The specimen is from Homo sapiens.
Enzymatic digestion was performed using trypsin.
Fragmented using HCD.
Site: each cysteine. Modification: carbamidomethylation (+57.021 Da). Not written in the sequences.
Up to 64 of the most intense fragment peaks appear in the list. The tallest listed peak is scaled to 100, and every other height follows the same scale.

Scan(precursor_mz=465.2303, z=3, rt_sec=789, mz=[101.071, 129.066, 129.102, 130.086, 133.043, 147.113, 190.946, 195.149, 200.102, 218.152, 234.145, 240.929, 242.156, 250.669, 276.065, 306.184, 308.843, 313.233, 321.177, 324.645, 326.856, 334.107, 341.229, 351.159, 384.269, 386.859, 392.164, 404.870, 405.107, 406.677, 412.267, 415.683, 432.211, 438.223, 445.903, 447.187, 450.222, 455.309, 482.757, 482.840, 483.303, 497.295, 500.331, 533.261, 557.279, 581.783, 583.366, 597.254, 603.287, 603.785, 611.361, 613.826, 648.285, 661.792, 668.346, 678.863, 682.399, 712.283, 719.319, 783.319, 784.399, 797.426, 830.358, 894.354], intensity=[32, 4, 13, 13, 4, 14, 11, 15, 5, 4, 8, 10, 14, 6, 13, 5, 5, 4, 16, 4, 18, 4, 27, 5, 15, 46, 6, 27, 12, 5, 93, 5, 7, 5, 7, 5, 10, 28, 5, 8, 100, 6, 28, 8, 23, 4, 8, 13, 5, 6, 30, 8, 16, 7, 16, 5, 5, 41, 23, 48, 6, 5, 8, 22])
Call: RLAAAQADM(+15.99)ESSK
Certainty: confident
Modifications: oxidation on M9 | Monoisotopic mass: 1392.6667 Da | Precursor error: +1.7 ppm | Bonds covered: 10 of 12 | Precursor neutral mass: 1392.669 Da | Residues the ladder does not order: R1-A3
Peaks accounted for:
- 147.11: y1
- 234.15: y2
- 321.18: y3
- 450.22: y4
- 597.25: y5
- 712.28: y6
- 783.32: y7
- 392.16: y7^2
- 341.23: b3
- 412.27: b4
- 483.30: b5
- 242.16: b5^2
- 611.36: b6
- 306.18: b6^2
- 682.40: b7
- 797.43: b8
- 129.10: y1-18
- 130.09: y1-17
- 432.21: y4-18
- 648.29: y6-64
- 719.32: y7-64
- 894.35: y8-17
- 447.19: y8-18^2
- 313.23: a3
- 384.27: a4
- 455.31: a5
- 583.37: a6
- 200.10: int(AQ)
- 334.11: int(ADM(+15.99))
- 101.07: immonium Q